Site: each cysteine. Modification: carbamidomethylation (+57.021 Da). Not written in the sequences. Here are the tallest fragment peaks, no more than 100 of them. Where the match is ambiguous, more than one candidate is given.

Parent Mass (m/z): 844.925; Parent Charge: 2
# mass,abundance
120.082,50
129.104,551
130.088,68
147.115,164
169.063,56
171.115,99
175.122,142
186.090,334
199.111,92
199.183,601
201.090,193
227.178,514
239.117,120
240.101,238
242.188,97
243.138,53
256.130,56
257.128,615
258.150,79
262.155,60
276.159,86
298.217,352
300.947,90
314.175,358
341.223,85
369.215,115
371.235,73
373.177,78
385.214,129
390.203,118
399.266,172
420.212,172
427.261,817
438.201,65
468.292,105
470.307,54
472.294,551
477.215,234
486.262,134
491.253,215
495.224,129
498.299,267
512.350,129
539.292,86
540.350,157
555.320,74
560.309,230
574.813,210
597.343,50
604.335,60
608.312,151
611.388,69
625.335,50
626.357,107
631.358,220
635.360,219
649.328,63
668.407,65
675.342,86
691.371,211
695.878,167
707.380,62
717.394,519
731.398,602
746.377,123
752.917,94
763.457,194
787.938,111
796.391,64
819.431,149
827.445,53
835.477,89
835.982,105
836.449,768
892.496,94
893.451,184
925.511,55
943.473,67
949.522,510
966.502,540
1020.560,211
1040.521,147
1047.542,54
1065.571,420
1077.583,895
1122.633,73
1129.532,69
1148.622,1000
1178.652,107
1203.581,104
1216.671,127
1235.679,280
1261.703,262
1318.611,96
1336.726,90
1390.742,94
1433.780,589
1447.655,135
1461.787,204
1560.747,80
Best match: KLEDYFFADGLNEK
P(correct): 90%
Mods: none | Molecular formula: C78H113N17O25 | Calculated monoisotopic mass: 1687.8094 Da | Explained intensity: 14% | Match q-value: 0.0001 | Taxon: Carnobacterium maltaromaticum | Precursor neutral mass: 1687.835 Da
Peak identities: 147.12 is y1+ | 276.16 is y2+ | 390.20 is y3+ | 560.31 is y5+ | 675.34 is y6+ | 746.38 is y7+ | 893.45 is y8+ | 1040.52 is y9+ | 1203.58 is y10+ | 1318.61 is y11+ | 1447.66 is y12+ | 1560.75 is y13+ | 242.19 is b2+ | 371.24 is b3+ | 486.26 is b4+ | 649.33 is b5+ | 796.39 is b6+ | 943.47 is b7+ | 1129.53 is b9+ | 129.10 is y1-H2O+ | 130.09 is y1-NH3+ | 258.15 is y2-H2O+ | 373.18 is y3-NH3+ | 120.08 is imm. F

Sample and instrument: Sample details: material: bacterial cells; medium: meat simulation medium; time: exponential growth phase. Proteolysis: trypsin. Spectra were recorded on Q Exactive HF-X using HCD fragmentation.